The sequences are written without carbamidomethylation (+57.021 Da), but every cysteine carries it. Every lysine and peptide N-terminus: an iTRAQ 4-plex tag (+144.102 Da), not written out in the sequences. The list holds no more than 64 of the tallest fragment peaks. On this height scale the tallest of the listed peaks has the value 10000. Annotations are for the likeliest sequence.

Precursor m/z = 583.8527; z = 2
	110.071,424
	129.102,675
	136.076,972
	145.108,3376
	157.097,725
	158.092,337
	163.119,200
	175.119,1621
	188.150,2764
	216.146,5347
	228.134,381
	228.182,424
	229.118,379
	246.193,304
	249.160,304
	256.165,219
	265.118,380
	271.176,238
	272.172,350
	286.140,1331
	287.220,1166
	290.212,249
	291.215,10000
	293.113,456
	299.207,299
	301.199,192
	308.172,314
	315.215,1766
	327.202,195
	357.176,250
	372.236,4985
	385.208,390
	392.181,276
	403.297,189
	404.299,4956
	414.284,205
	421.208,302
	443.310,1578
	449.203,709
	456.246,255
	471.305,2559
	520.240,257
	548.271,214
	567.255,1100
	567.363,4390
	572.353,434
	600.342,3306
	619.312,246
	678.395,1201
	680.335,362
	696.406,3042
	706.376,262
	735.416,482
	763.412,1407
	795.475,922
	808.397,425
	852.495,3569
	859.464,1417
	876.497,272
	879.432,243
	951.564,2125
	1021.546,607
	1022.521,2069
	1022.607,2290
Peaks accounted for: y1 (291.215) | y2 (404.299) | y3 (567.363) | y4 (696.406) | y5 (795.475) | y6 (852.495) | y7 (951.564) | b1 (216.146) | b2 (315.215) | b3 (372.236) | b4 (471.305) | b5 (600.342) | b6 (763.412) | b7 (876.497) | y4-H2O (678.395) | a1 (188.150) | a2 (287.220) | a4 (443.310) | a5 (572.353) | a6 (735.416) | VG-CO internal (129.102) | VG internal (157.097) | VE internal (229.118) | VGV internal (256.165) | EY-CO internal (265.118) | GVE internal (286.140) | EY internal (293.113) | VGVE internal (385.208) | VEY internal (392.181) | GVEY internal (449.203) | Imm-Y (136.076) | whole tag (145.108)
Putative peptide: AVGVEYIK
Confidence: confident
Chemical formula: C49[13C]6H91N11[15N]2O14 | Intensity explained: 80% | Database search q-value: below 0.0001 | Protein match: Choline dehydrogenase, mitochondrial (Chdh, Q8BJ64) | Residues the ladder does not order: none

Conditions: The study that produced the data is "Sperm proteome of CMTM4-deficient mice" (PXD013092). Taxon: Mus musculus. The peptides come from proteins digested with trypsin. The mass spectrometer was Q Exactive.